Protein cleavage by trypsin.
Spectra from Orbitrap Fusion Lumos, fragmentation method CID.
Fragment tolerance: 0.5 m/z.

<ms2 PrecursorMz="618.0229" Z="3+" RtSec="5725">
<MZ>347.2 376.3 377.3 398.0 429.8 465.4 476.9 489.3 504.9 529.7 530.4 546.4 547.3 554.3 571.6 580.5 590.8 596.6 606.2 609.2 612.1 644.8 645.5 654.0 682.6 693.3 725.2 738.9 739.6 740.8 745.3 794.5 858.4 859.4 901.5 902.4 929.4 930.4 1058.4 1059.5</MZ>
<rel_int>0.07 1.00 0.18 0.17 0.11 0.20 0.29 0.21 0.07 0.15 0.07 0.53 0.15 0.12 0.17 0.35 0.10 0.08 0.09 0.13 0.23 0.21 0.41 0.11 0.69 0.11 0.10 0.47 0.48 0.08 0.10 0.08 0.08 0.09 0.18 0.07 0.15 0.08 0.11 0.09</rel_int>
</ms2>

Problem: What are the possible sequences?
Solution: (tmt)-SSVIELAETM(ox)GLK(tmt) (99%)

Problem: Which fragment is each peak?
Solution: {"347.2": "y4^2+", "376.3": "y1", "377.3": "y1 isotope", "429.8": "b6^2+", "465.4": "b7^2+", "489.3": "y2", "529.7": "b8^2+", "546.4": "y3", "547.3": "y3 isotope", "554.3": "y8^2+", "580.5": "b9^2+", "612.1": "prec-H2O^3+", "644.8": "b10-H2O^2+", "654.0": "b10^2+", "682.6": "b11^2+", "693.3": "y4", "725.2": "y11^2+", "738.9": "b12^2+", "745.3": "b5", "794.5": "y5", "858.4": "b6", "929.4": "b7", "930.4": "b7 isotope", "1058.4": "b8", "1059.5": "b8 isotope"}

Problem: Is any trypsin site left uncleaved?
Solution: Zero missed sites.

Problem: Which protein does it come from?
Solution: Branched-chain-amino-acid aminotransferase (ilvE, B1X3T0), residues 220 to 232.